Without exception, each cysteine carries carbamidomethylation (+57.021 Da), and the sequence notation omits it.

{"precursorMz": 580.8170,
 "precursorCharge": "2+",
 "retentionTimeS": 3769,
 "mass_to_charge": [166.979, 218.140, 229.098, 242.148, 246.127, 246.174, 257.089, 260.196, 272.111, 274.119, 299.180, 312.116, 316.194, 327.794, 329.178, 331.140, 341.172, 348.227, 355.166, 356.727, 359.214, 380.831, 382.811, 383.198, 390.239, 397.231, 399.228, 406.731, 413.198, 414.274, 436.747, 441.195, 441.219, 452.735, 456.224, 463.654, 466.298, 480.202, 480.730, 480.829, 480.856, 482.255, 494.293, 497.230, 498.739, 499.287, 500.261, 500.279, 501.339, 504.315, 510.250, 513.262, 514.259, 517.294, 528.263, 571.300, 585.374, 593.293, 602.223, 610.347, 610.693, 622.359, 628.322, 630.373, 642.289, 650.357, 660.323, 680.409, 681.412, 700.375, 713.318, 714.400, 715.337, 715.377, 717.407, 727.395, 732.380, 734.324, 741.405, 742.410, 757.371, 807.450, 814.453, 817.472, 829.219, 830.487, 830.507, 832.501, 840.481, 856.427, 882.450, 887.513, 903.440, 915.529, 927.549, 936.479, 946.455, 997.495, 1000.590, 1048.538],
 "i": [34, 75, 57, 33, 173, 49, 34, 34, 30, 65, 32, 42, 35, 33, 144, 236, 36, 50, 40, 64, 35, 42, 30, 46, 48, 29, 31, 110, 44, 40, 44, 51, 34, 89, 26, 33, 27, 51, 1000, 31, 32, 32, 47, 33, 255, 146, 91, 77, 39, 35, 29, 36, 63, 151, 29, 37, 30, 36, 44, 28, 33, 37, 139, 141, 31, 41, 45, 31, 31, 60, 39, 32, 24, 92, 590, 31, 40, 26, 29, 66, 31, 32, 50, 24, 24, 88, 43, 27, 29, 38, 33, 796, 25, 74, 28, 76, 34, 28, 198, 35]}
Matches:
#1 CLGISLQELK [99%]
Modified residues: only the fixed ones; Error: -6.6 ppm; Source protein: N-acetylgalactosamine kinase (GALK2, A0AAA9SZH8); Residues: 336-345; Precursor neutral mass: 1159.619 Da; Stretches of unproven order: Q7-E8, L9-K10
Peak identities: 887.513 = y8 | 717.407 = y6 | 331.140 = b3 | 1000.590 = y9 | 246.127 = a2 | 517.294 = y4 | 499.287 = y4-H2O | 329.178 = internal-SLQ | 630.373 = y5 | 500.261 = y4-NH3 | 274.119 = b2 | 700.375 = y6-NH3 | 830.507 = y7 | 359.214 = y6 2+ | 260.196 = y2 | 997.495 = b9-NH3

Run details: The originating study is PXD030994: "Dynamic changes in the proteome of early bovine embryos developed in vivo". This one is from Bos taurus. Sample conditions: strain: Holstein (donor dams); material: pooled embryos; setting: developed in vivo; time: blastocyst. The peptides result from digestion with trypsin. Instrument: timsTOF Pro.